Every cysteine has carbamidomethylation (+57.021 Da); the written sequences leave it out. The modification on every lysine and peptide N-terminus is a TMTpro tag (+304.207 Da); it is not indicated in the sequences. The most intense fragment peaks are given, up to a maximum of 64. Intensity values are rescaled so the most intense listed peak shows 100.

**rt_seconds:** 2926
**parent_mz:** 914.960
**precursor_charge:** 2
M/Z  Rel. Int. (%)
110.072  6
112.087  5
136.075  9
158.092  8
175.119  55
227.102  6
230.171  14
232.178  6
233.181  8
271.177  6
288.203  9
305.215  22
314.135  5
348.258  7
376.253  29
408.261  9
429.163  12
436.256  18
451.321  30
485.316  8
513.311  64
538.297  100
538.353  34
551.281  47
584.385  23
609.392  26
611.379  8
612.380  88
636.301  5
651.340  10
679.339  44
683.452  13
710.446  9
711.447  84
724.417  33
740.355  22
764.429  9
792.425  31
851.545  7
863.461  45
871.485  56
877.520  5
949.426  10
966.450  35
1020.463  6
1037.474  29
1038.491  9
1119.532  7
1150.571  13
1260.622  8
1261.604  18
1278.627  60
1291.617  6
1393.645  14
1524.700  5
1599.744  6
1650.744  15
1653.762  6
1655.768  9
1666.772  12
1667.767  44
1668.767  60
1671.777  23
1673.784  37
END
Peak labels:
112.087	R-17 immonium
136.075	Y immonium
158.092	y1-17
175.119	y1
227.102	int PE
271.177	y2-17
288.203	y2
305.215	whole tag
314.135	int PES
408.261	a1
429.163	int PESD
436.256	b1
538.297	y4
551.281	b2
636.301	y5-17
651.340	a3
679.339	b3
740.355	y6
764.429	a4
792.425	b4
863.461	b5
949.426	y8-17
966.450	y8
1020.463	y9-17
1150.571	y10
1260.622	y11-18
1261.604	y11-17
1278.627	y11
1291.617	b9
1393.645	y12
Sequence: MDQIAPESDYSLR [99%]
Formula: C72[13C]7H126N18[15N]2O27S
Theoretical neutral mass: 1827.8998 Da
Species: Homo sapiens
Precursor neutral mass: 1827.905 Da
Order not shown by the fragments: P6-E7, S8-D9, Y10-S11

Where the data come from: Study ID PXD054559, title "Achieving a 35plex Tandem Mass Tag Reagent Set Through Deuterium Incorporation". organism=Homo sapiens. The sample: material: cells. The protein sample was treated with trypsin for digestion. The method of fragmentation was HCD.